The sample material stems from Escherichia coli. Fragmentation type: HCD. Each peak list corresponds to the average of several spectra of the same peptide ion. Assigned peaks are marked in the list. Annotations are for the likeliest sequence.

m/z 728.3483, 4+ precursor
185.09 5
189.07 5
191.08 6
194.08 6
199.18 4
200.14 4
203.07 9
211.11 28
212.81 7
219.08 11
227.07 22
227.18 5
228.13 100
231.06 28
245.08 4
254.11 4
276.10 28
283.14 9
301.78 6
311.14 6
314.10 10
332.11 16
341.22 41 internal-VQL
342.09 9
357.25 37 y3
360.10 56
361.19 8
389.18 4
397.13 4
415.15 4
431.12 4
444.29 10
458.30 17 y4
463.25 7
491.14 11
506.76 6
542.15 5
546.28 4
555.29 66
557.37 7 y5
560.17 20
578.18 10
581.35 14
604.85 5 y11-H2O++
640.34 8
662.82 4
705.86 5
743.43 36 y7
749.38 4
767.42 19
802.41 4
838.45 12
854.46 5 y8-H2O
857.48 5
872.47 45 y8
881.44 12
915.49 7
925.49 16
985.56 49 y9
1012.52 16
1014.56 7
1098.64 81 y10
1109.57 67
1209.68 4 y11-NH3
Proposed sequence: IPYSC[+57.0215]H[+79.9663]AGICGSCRVQLLEGEVTPLK - 90%
Modifications: carbamidomethylation on C5 and phosphorylation on H6 | Elemental formula: C122H201N34O40PS3 | Matched intensity: 30% | Backbone bonds with an ion: 7 of 25